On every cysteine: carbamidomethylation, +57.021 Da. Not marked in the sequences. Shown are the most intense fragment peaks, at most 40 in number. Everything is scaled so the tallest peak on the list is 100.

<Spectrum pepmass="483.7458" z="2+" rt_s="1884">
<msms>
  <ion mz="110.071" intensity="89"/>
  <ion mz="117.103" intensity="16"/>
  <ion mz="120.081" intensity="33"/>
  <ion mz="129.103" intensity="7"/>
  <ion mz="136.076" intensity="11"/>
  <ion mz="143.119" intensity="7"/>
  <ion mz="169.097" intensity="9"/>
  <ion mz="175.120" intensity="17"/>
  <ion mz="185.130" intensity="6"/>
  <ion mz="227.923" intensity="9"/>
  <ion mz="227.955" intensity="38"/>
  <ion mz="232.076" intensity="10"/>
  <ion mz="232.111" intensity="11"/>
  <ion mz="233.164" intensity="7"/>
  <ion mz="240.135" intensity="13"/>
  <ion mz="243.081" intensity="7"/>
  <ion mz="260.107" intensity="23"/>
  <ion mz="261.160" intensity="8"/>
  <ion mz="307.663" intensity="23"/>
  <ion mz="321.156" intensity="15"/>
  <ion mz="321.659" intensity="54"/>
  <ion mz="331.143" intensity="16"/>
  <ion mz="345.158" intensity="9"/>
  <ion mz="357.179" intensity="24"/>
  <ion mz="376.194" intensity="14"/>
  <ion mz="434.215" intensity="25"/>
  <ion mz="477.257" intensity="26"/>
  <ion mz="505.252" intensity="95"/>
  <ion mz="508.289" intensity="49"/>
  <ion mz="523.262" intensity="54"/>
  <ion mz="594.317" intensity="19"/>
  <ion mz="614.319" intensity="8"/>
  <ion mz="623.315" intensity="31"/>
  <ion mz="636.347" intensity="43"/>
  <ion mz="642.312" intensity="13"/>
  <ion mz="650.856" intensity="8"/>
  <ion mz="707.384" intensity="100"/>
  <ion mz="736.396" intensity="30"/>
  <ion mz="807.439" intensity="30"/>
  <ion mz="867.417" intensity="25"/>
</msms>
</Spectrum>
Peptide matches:
- VCAIFGGSR: 99%
Elemental formula: C41H67N13O12S | Bonds covered: 6 of 8 | From protein: 3-ketoacyl-[acyl-carrier-protein] reductase beta subunit (Cbr4, A0AAX6TKT3) | Residues whose order the peaks leave open: G6-S8
Annotation: immonium F (120.081), y1 (175.120), AI internal (185.130), CA internal (232.076), a2 (232.111), IF-28 internal (233.164), b2 (260.107), IF internal (261.160), b3 (331.143), CAI internal (345.158), y4 (376.194), y8(2+) (434.215), y5-18 (505.252), y5 (523.262), y6 (636.347), y7 (707.384), y8 (867.417)
Likely interfering peptide: RNYAHALDGLYR (3+), giving y4 (508.289), y5 (623.315), b5 (642.312), y6 (736.396), y7 (807.439)

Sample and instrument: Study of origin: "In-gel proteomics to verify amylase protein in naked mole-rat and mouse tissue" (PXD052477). Species in the dataset: Mus musculus and Heterocephalus glaber. Sample conditions: extract: in-gel tryptic digest. Protease for the digest: trypsin. These are HCD spectra acquired on Orbitrap Exploris 480.